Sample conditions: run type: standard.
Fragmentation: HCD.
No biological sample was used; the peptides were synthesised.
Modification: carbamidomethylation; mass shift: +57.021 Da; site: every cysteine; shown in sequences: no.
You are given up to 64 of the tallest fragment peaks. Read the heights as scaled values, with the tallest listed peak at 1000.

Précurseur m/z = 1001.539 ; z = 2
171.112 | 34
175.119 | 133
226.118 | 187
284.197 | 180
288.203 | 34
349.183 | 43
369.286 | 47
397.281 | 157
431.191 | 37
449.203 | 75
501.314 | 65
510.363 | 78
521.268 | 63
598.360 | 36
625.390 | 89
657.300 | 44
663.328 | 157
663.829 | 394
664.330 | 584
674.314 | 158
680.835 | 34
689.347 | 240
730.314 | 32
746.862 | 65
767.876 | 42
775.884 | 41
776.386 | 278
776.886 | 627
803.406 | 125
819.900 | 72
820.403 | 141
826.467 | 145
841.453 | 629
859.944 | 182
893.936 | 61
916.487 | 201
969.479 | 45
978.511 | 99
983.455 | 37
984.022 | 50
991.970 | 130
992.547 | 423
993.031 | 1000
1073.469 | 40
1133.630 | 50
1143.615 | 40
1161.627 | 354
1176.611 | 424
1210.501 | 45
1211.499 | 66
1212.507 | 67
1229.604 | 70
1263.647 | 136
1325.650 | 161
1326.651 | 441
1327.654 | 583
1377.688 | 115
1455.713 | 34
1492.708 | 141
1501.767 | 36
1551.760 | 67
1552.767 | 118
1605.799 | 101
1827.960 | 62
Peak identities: 175.119 [y1 +R], 288.203 [y2 +L], 501.314 [y4 +NV], 841.453 [y7 +PNE], 978.511 [y8 +H], 1176.611 [y10 +PT], 1263.647 [y11 +S], 1377.688 [y12 +N], 689.347 [y12^2], 1492.708 [y13 +D], 746.862 [y13^2], 1605.799 [y14 +L], 803.406 [y14^2], 859.944 [y15^2 +L], 916.487 [y16^2 +L], 171.112 [b2 +AV], 284.197 [b3 +L], 397.281 [b4 +L], 510.363 [b5 +L], 625.390 [b6 +D], 826.467 [b8 +NS], 1161.627 [b11 +PTH], 1501.767 [b14 +PNE], 1827.960 [b17 +NVL], 680.835 [y12-NH3^2], 1143.615 [b11-H2O], 369.286 [a4], 1133.630 [a11], 993.031 [precursor-NH3^2]
What it could be:
1. AVLLLDNSPTHPNENVLR: 99%
Formula: C87H144N26O28
Monoisotopic mass: 2001.0643 Da
Share of listed intensity explained: 48%
Bonds covered: 12 of 17
Measured neutral mass: 2001.063 Da
Likely co-fragmented peptide: VDFSPQPPYNYAVTASSR (2+, m/z 999.98): 349.183 [y3], 449.203 [b4], 521.268 [y5], 674.314 [b6], 1325.650 [y12]